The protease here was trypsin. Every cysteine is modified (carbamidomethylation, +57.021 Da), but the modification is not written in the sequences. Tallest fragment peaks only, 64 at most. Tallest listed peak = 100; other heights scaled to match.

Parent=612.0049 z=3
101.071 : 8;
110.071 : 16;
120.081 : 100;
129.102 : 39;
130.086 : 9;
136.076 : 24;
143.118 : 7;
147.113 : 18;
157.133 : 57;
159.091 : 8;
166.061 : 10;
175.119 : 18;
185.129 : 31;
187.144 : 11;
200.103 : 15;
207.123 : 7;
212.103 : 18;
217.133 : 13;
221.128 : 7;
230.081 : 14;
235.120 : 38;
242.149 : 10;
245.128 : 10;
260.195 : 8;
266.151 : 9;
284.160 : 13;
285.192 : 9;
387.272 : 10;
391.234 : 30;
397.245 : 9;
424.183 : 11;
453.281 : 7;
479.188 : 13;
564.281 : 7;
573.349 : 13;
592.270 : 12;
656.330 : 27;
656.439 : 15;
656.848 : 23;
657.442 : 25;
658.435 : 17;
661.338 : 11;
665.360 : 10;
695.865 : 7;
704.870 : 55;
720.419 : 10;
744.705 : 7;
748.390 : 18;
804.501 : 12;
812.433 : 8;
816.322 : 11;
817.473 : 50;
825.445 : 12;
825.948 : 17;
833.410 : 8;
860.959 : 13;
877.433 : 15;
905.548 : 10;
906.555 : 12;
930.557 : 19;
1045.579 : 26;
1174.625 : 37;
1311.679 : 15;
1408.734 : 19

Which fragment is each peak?
mz,ion
110.071,imm H
120.081,imm F
157.133,a2
159.091,imm W
175.119,y1
185.129,b2
200.103,int. AGA
207.123,int. PH-CO
217.133,int. PF-CO
235.120,int. PH
242.149,b3
245.128,int. PF
387.272,y3
479.188,int. PHED
573.349,y4
592.270,int. PHEDL
695.865,y11-H2O(2+)
704.870,y11(2+)
720.419,y5
817.473,y6
825.445,y14(2+)
825.948,y14(2+) iso1
860.959,y15(2+)
930.557,y7
1045.579,y8
1174.625,y9
1311.679,y10
1408.734,y11

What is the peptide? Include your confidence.
LAGALPHEDLPFWLVR
Match confidence: firm, 99%
Probably co-isolated: KIPNPDFFEDLEPFK/3 at m/z 612.65, with y1 147.113, y3 391.234, b4 453.281, b6 665.360, y6 748.390, b7 812.433, y7 877.433